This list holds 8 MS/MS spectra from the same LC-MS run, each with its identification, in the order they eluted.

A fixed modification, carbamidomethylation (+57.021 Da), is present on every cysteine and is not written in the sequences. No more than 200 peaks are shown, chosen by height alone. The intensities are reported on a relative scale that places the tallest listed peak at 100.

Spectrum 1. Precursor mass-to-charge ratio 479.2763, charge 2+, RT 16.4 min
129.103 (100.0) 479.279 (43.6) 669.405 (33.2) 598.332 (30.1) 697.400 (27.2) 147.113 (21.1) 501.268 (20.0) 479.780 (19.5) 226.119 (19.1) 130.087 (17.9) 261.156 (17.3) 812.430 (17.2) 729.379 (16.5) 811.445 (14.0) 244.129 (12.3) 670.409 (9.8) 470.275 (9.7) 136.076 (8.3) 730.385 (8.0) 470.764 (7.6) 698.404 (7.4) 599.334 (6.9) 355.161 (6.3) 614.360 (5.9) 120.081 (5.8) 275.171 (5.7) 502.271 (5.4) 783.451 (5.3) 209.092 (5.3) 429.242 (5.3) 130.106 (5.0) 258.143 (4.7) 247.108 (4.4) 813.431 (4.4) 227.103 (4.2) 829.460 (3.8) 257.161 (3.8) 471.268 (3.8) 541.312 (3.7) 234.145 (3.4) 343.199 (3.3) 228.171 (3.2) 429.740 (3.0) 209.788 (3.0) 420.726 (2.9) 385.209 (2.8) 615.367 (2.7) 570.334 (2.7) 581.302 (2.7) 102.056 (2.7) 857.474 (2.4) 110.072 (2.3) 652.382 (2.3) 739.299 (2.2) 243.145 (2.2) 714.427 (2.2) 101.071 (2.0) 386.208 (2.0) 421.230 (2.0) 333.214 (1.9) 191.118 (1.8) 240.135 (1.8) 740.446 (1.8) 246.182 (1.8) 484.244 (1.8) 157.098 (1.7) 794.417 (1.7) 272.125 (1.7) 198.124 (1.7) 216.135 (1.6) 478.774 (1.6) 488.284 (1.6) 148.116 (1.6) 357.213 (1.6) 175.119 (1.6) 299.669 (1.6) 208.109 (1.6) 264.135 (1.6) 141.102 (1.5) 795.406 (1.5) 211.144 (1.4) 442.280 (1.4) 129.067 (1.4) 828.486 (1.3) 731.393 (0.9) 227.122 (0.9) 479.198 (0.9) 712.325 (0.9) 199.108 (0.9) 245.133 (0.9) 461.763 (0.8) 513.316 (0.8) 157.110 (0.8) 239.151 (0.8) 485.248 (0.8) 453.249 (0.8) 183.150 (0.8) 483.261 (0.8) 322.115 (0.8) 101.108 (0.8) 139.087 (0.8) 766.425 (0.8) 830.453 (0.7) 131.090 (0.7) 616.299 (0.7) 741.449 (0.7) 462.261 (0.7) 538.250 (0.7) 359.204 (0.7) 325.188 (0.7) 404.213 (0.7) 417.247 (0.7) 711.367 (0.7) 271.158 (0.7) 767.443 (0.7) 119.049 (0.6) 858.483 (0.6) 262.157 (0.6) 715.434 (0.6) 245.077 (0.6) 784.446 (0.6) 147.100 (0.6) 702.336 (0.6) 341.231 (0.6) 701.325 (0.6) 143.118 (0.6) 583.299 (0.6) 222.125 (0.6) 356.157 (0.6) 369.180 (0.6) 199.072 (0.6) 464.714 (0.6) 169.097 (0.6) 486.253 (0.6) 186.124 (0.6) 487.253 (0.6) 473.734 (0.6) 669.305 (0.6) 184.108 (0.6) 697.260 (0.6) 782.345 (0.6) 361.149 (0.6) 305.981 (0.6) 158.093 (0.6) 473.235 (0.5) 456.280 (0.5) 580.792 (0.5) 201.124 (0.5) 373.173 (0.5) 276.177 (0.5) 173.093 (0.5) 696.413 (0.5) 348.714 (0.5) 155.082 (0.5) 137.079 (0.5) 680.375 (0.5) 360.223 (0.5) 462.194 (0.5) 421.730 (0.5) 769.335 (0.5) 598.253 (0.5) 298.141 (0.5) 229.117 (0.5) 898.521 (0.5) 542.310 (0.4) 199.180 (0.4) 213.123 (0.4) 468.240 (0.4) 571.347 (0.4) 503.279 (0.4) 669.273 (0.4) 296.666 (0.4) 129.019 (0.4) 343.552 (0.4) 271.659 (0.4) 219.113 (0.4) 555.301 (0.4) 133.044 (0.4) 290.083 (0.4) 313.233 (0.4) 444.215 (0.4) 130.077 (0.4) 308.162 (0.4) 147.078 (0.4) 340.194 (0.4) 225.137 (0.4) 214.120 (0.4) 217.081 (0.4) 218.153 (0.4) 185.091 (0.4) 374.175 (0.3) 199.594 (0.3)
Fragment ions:
129.103	y(1)-H2O
479.279	parent^2
669.405	a(7)
598.332	b(6)
697.400	b(7)
147.113	y(1)
479.780	parent^2 M+1
130.087	y(1)-NH3
261.156	y(2)
811.445	b(8)
244.129	y(2)-NH3
670.409	a(7) M+1
470.275	b(4)
470.764	parent-NH3^2
698.404	b(7) M+1
599.334	b(6) M+1
783.451	a(8)
130.106	y(1)-H2O M+1
471.268	parent-NH3^2 M+1
541.312	b(5)
343.199	y(3)-NH3
385.209	ALEA internal
570.334	a(6)
581.302	b(6)-NH3
102.056	Imm-E
243.145	y(2)-H2O
794.417	b(8)-NH3
488.284	y(5)
148.116	y(1) M+1
299.669	b(6)^2
442.280	a(4)
245.133	y(2)-NH3 M+1
513.316	a(5)
453.249	b(4)-NH3
101.108	Imm-K
131.090	y(1)-NH3 M+1
417.247	y(4)
271.158	b(5)^2
262.157	y(2) M+1
341.231	b(3)
680.375	b(7)-NH3
360.223	y(3)
542.310	b(5) M+1
271.659	b(5)^2 M+1
313.233	a(3)
Assignment: RALEAGVNK
Posterior probability: 0.99
Explained intensity: 61%
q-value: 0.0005
Species: Clostridioides difficile

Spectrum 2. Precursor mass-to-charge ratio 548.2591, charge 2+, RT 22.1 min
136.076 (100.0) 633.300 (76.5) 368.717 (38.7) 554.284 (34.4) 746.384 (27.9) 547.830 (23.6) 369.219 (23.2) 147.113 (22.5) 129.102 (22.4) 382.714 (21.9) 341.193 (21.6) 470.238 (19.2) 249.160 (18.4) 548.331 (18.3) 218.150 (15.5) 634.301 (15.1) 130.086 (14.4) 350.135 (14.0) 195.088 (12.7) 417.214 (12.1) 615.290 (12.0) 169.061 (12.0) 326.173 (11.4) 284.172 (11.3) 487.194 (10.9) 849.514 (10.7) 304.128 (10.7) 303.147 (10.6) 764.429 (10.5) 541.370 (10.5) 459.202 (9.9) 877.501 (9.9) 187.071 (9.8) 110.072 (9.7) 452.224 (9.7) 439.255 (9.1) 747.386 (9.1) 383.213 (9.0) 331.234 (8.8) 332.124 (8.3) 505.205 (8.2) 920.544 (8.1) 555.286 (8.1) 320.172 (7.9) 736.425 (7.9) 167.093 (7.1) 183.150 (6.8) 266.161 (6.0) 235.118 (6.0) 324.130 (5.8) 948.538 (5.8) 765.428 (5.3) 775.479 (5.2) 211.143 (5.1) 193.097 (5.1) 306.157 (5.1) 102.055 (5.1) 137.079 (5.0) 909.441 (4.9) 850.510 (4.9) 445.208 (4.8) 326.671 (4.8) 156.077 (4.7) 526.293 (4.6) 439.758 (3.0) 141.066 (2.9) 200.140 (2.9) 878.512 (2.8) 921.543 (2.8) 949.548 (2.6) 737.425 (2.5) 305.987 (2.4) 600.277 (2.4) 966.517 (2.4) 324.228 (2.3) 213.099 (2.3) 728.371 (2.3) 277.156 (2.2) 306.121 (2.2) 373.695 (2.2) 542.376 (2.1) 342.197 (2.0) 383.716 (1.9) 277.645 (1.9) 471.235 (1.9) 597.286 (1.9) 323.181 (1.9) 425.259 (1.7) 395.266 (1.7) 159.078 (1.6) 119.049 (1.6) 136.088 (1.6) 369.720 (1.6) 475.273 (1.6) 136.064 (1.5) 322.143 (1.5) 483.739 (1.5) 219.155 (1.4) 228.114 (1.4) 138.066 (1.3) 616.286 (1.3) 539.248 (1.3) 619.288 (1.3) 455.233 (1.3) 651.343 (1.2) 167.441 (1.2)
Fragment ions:
136.076	Imm-Y
633.300	y(5)
746.384	y(6)
147.113	y(1)
129.102	y(1)-H2O
341.193	y(3)
470.238	y(4)
249.160	YI-CO internal
634.301	y(5) M+1
130.086	y(1)-NH3
350.135	b(3)
195.088	GH internal
615.290	y(5)-H2O
169.061	b(2)-H2O
284.172	y(2)
487.194	YEGH internal
187.071	b(2)
110.072	Imm-H
452.224	y(4)-H2O
747.386	y(6) M+1
332.124	b(3)-H2O
167.093	GH-CO internal
266.161	y(2)-H2O
324.130	EGH internal
102.055	a(1)
137.079	Imm-Y M+1
909.441	y(7)
445.208	b(4)-H2O
728.371	y(6)-H2O
277.156	YI internal
306.121	EGH-H2O internal
373.695	y(6)^2
342.197	y(3) M+1
323.181	y(3)-H2O
159.078	a(2)
322.143	a(3)
483.739	y(8)^2
Assignment: EGYIYEGHK
Posterior probability: 0.99
Explained intensity: 52%
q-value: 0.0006
Species: Clostridioides difficile
Probably mixed in: YRPHPLLAK, 2+, precursor 547.83. Ions: y(2) 218.150, b(2) 320.172, y(3) 331.234, y(5) 541.370, b(4) 554.284, y(7) 775.479, b(7) 877.501, b(8) 948.538

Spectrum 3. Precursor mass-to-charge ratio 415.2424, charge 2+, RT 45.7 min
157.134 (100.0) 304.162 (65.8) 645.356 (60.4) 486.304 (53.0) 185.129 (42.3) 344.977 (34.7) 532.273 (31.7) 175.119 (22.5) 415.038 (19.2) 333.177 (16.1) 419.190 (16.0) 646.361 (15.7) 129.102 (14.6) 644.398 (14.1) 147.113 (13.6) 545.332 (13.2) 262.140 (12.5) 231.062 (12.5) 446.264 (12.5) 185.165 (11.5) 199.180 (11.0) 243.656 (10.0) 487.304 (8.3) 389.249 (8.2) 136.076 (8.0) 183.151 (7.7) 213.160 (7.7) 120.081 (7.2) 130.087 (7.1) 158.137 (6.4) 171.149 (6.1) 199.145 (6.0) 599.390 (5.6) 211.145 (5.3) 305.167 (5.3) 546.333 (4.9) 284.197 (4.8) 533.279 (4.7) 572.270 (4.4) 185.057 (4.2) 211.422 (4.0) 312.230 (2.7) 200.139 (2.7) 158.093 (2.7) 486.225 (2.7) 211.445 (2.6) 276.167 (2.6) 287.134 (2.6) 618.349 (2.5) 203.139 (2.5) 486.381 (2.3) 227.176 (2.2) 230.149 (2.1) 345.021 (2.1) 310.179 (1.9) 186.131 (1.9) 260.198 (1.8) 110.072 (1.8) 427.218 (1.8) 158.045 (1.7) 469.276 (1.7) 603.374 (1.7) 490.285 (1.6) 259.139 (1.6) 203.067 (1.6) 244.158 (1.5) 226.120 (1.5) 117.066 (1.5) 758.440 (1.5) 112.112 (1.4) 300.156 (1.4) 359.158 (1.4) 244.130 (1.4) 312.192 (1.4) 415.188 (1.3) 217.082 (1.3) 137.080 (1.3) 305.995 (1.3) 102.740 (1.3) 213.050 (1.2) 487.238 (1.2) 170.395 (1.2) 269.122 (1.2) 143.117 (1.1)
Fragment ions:
157.134	a(2)
304.162	y(2)
645.356	y(5)
185.129	b(2)
532.273	y(4)
175.119	y(1)
419.190	y(3)
646.361	y(5) M+1
199.180	LL-CO internal
158.137	a(2) M+1
305.167	y(2) M+1
533.279	y(4) M+1
158.093	y(1)-NH3
287.134	y(2)-NH3
227.176	LL internal
186.131	b(2) M+1
758.440	y(6)
Assignment: ALLLDER
Posterior probability: 0.99
Explained intensity: 49%
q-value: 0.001
Species: Clostridioides difficile
Probably mixed in: ALVVIADK, 2+, precursor 414.76. Ions: y(1) 147.113, y(2) 262.140, b(3) 284.197, y(3) 333.177, y(4) 446.264, y(5) 545.332, y(6) 644.398

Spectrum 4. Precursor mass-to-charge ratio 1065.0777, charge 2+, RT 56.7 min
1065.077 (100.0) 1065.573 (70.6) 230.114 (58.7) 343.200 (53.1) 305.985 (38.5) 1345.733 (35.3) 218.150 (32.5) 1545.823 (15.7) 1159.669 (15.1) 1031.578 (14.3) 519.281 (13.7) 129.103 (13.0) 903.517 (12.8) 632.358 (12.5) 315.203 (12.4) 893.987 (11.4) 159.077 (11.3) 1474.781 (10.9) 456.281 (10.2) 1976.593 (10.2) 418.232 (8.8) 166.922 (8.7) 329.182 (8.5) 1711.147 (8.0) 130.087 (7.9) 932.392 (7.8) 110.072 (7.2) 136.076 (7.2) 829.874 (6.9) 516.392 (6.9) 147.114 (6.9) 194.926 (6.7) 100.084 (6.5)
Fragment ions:
1065.077	parent^2
1065.573	parent^2 M+1
230.114	b(3)
343.200	b(4)
1345.733	y(13)
218.150	y(2)
1545.823	y(15)
1159.669	y(11)
1031.578	y(10)
519.281	y(5)
129.103	y(1)-H2O
903.517	y(9)
632.358	y(6)
315.203	a(4)
893.987	y(17)^2
159.077	b(2)
1474.781	y(14)
456.281	b(5)
418.232	y(4)
329.182	y(3)-H2O
130.087	y(1)-NH3
147.114	y(1)
Assignment: SAAILQAEGEKQSAILTAEAK
Posterior probability: 0.99
Explained intensity: 82%
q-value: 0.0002
Species: Clostridioides difficile

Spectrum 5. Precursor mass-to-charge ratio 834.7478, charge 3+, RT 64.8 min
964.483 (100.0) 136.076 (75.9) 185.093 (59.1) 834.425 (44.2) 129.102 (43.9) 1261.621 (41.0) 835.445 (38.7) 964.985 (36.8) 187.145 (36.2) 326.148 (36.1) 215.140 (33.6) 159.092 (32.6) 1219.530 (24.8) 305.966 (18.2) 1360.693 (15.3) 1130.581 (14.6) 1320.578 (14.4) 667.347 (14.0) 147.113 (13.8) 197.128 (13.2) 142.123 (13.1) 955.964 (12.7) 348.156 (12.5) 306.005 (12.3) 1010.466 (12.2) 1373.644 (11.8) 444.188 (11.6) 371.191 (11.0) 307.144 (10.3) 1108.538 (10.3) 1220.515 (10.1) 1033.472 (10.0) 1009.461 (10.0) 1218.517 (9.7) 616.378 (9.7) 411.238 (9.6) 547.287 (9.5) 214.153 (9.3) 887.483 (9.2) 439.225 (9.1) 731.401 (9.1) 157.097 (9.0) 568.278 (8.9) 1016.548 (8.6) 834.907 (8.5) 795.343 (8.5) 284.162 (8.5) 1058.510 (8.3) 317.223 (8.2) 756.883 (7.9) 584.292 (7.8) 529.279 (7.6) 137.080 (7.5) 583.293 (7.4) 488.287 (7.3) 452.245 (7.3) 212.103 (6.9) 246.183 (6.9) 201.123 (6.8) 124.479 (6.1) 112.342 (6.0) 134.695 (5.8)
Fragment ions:
964.483	y(18)^2
129.102	y(1)-H2O
1261.621	y(12)
964.985	y(18)^2 M+1
187.145	a(2)
326.148	PNN internal
215.140	b(2)
159.092	Imm-W
1360.693	y(13)
1130.581	y(11)
667.347	PNNIEV internal
147.113	y(1)
197.128	b(2)-H2O
955.964	y(18)-NH3^2
371.191	b(4)-H2O
616.378	y(6)
731.401	y(7)
157.097	GV internal
568.278	PNNIE internal
1016.548	y(10)
284.162	b(3)-H2O
317.223	y(3)
488.287	y(5)
212.103	PN internal
246.183	y(2)
Assignment: ITSSWPNNIEVMNEGVDKGNAVK
Posterior probability: 0.99
Explained intensity: 49%
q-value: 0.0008
Species: Clostridioides difficile

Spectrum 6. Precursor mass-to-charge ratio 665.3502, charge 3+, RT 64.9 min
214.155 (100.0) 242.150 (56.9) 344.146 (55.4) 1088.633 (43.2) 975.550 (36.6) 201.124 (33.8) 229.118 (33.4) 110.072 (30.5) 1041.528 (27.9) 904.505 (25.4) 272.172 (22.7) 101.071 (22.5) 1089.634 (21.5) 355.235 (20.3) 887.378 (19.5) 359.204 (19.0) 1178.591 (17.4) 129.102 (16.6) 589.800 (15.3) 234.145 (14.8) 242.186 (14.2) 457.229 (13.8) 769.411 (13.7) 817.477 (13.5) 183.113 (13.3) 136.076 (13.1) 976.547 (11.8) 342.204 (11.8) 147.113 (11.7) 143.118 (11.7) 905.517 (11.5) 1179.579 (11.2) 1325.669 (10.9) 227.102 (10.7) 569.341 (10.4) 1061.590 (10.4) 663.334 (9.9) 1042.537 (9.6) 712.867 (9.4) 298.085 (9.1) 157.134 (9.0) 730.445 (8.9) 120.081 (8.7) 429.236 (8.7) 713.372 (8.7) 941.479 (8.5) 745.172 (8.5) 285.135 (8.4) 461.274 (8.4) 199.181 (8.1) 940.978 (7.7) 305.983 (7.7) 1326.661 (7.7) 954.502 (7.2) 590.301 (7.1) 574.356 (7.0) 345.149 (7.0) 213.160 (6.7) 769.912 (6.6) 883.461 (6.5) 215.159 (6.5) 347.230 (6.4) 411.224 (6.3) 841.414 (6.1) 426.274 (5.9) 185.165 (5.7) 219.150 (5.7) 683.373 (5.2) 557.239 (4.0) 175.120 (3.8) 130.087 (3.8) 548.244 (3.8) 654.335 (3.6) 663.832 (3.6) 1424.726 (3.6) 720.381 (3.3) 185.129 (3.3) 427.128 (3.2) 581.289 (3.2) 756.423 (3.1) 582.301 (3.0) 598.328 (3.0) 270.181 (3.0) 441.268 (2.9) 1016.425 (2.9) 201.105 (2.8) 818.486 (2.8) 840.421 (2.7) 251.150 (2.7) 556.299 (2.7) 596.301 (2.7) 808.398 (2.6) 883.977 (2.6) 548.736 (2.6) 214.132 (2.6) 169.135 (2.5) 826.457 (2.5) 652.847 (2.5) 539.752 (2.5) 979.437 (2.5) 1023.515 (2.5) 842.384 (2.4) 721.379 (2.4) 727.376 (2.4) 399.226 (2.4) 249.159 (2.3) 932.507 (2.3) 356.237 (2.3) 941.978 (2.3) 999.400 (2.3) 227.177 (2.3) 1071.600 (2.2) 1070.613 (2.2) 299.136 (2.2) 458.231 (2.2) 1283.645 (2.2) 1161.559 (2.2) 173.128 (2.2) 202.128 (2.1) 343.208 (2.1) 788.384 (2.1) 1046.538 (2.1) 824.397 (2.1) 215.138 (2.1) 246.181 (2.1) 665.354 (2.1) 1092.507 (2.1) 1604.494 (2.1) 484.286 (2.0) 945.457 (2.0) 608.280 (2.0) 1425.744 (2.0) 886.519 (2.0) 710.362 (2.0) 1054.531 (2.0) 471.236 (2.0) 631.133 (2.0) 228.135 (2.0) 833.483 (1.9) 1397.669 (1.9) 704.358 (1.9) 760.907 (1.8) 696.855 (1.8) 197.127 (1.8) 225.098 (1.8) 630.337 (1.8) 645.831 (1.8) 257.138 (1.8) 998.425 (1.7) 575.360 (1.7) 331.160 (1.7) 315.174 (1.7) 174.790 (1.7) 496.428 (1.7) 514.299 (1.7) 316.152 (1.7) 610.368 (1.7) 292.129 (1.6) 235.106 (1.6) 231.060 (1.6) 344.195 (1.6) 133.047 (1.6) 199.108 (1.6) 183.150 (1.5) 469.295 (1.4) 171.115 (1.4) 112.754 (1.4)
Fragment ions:
344.146	b(3)
201.124	a(2)
229.118	b(2)
110.072	Imm-H
1041.528	y(9)
1178.591	y(10)
129.102	y(1)-H2O
589.800	y(10)^2
234.145	y(2)
457.229	b(4)
769.411	y(13)^2
342.204	DII internal
147.113	y(1)
1325.669	y(11)
663.334	y(11)^2
1042.537	y(9) M+1
712.867	y(12)^2
120.081	Imm-F
429.236	a(4)
713.372	y(12)^2 M+1
941.479	y(16)^2 M+1
940.978	y(16)^2
1326.661	y(11) M+1
954.502	y(8)
590.301	y(10)^2 M+1
345.149	b(3) M+1
769.912	y(13)^2 M+1
883.461	y(15)^2
347.230	y(3)
841.414	y(7)
130.087	y(1)-NH3
654.335	y(11)-H2O^2
663.832	y(11)^2 M+1
1424.726	y(12)
581.289	y(10)-NH3^2
598.328	y(5)
441.268	DIIV internal
1023.515	y(9)-H2O
727.376	y(6)
941.978	y(16)^2 M+2
458.231	b(4) M+1
1161.559	y(10)-NH3
202.128	a(2) M+1
343.208	DII internal M+1
665.354	parent^3
484.286	y(4)
471.236	VFHS internal
704.358	y(12)-NH3^2
316.152	a(3)
Assignment: IDDIIVFHSLNENHISK
Posterior probability: 0.99
Explained intensity: 37%
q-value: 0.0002
Species: Clostridioides difficile

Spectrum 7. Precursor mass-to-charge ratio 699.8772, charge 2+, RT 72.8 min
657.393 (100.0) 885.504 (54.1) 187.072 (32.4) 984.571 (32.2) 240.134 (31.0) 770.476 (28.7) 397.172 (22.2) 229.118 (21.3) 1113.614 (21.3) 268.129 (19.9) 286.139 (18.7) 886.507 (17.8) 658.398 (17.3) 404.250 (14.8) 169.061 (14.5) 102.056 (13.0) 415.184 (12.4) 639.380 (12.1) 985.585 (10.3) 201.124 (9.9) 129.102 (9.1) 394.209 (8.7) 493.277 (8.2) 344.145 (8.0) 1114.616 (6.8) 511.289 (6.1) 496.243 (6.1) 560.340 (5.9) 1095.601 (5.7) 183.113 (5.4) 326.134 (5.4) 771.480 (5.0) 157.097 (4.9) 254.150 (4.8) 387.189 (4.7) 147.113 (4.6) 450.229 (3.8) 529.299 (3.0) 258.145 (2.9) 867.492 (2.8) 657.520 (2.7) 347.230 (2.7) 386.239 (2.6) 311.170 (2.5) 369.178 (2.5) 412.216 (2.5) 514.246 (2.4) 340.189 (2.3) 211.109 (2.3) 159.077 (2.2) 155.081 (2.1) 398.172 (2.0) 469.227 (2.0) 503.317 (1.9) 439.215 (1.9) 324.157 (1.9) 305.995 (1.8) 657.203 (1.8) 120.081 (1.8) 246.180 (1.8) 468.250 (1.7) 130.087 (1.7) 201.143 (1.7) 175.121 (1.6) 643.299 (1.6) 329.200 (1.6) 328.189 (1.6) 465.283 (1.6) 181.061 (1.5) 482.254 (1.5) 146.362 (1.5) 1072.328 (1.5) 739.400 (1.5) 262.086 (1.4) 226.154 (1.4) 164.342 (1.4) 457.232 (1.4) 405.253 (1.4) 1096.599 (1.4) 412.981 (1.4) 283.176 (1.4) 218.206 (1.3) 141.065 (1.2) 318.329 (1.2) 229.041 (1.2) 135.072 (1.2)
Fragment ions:
657.393	y(7)
885.504	y(9)
187.072	b(2)
984.571	y(10)
770.476	y(8)
397.172	b(4)-H2O
229.118	VE internal
1113.614	y(11)
268.129	b(3)-H2O
286.139	b(3)
886.507	y(9) M+1
658.398	y(7) M+1
404.250	y(4)
169.061	b(2)-H2O
102.056	a(1)
415.184	b(4)
639.380	y(7)-H2O
201.124	TV internal
129.102	y(1)-H2O
344.145	EVD internal
1114.616	y(11) M+1
511.289	PGVGTV internal
496.243	b(5)-H2O
560.340	y(6)
1095.601	y(11)-H2O
183.113	TV-H2O internal
326.134	EVD-H2O internal
771.480	y(8) M+1
157.097	GV internal
254.150	PGV internal
387.189	a(4)
147.113	y(1)
258.145	a(3)
867.492	y(9)-H2O
347.230	y(3)
386.239	y(4)-H2O
311.170	PGVG internal
412.216	PGVGT internal
514.246	b(5)
211.109	VE-H2O internal
159.077	a(2)
155.081	PG internal
398.172	b(4)-H2O M+1
503.317	y(5)
246.180	y(2)
130.087	y(1)-NH3
329.200	y(7)^2
328.189	VEV internal
457.232	EVDL internal
405.253	y(4) M+1
1096.599	y(11)-H2O M+1
Assignment: EGVEVDLPGVGTVK
Posterior probability: 0.99
Explained intensity: 84%
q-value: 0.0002
Species: Clostridioides difficile

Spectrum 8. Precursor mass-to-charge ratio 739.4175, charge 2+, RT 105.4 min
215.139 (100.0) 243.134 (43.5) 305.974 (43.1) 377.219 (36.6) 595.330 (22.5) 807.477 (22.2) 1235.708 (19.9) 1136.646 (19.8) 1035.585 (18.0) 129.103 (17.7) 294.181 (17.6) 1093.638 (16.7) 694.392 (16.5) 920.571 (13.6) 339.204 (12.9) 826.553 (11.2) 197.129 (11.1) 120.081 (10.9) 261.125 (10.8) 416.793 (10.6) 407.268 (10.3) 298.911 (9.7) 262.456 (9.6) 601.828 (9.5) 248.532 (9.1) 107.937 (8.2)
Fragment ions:
215.139	a(2)
243.134	b(2)
595.330	y(5)
807.477	y(7)
1235.708	y(11)
1136.646	y(10)
1035.585	y(9)
129.103	y(1)-H2O
294.181	y(2)
694.392	y(6)
920.571	y(8)
120.081	Imm-F
407.268	y(3)
Assignment: EIVTDILVGMLFK
Posterior probability: 0.99
Explained intensity: 63%
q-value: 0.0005
Species: Clostridioides difficile

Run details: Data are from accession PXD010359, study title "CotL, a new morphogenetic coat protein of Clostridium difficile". The material is from Clostridioides difficile 630. The study characterises CotL, a spore coat protein of Clostridioides difficile needed for assembly of the spore coat and exosporium. Shotgun proteomics of purified spores was used to identify spore proteins. Only one run, from strain 630 spores, is deposited here. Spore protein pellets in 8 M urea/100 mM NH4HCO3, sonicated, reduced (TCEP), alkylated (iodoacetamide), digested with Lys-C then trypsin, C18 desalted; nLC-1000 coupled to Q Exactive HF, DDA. Sample details: strain: 630; material: spores; extract: total spore proteins, urea 8 M. Protease used: trypsin. Spectra were recorded on Q Exactive HF using HCD fragmentation.